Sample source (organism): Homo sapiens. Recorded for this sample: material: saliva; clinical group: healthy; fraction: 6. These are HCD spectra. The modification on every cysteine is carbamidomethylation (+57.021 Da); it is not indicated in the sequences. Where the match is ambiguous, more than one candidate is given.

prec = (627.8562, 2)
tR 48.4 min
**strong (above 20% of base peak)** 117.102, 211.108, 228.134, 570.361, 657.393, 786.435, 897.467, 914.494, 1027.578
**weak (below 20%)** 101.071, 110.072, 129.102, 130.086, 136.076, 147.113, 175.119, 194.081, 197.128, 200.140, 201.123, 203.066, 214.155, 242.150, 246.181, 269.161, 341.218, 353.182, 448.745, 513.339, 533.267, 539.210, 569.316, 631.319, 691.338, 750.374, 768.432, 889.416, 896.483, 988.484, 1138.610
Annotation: 147.113 (y(1)), 246.181 (y(2)), 513.339 (y(5)), 570.361 (y(6)), 657.393 (y(7)), 786.435 (y(8)), 914.494 (y(9)), 1027.578 (y(10)), 228.134 (b(2)), 341.218 (b(3)), 129.102 (y(1)-H2O), 130.086 (y(1)-NH3), 768.432 (y(8)-H2O), 896.483 (y(9)-H2O), 897.467 (y(9)-NH3), 448.745 (y(9)-H2O 2+), 1138.610 (y(11)-NH3), 569.316 (y(11)-H2O 2+), 211.108 (b(2)-NH3), 200.140 (a(2)), 214.155 (internal-QL-CO), 242.150 (internal-QL), 101.071 (Q immonium)
Likeliest peptide: VQLQESGPGLVK
Confidence: 99%
PTMs: none
Elemental formula: C55H95N15O18
Precursor mass error: -0.1 ppm
Cleavages seen: 8 of 11
Precursor neutral mass: 1253.698 Da
Residues whose order the peaks leave open: V1-Q2, P8-L10